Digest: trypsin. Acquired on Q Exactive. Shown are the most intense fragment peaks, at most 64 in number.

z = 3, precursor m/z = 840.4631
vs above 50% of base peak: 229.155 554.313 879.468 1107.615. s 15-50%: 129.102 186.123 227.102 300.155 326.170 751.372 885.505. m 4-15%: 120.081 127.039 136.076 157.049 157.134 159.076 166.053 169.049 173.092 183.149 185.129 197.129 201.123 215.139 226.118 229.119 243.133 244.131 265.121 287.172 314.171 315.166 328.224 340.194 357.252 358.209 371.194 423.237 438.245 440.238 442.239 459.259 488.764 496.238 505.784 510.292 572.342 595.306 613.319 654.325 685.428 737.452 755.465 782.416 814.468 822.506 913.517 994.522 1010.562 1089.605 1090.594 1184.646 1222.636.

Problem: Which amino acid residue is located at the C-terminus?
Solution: Residue: leucine or isoleucine (L/I).

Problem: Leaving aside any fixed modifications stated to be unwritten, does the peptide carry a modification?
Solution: Modifications to report: none.

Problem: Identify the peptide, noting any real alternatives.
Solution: ATGKTLLEAIDAIDPPSRPTDKPL (confidence 99%)

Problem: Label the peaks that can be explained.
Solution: 157.134 AI-CO internal | 159.076 TG internal | 173.092 b2 | 185.129 AI internal | 186.123 GK internal | 197.129 TL-H2O internal | 201.123 ID-CO internal | 215.139 TL internal | 229.119 ID internal | 229.155 y2 | 243.133 LE internal | 244.131 DK internal | 287.172 TGK internal | 300.155 AID internal | 314.171 LEA internal | 326.170 IDP internal | 328.224 TLL internal | 340.194 b4-H2O | 357.252 y3 | 358.209 b4 | 371.194 AIDA internal | 438.245 PPSR internal | 442.239 SRPT internal | 459.259 b5 | 505.784 y9²⁺ | 554.313 y10²⁺ | 572.342 b6 | 654.325 PSRPTD internal | 685.428 b7 | 814.468 b8 | 885.505 b9 | 913.517 y8 | 1010.562 y9 | 1089.605 y10-H2O | 1090.594 y10-NH3 | 1107.615 y10 | 1184.646 b12 | 1222.636 y11

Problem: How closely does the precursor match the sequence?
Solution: Error in ppm: +1.3 (calculated m/z 840.4620).

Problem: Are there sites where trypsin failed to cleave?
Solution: Yes, 1: after K4.

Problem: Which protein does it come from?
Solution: Elongation factor 1-alpha (AA0117_g7114, A0A177DU31, Alternaria alternata), residues 220 to 243 (not unique: other genes encoding it, 11).

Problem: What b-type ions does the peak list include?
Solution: b2, b4, b5, b6, b7, b8, b9 and b12.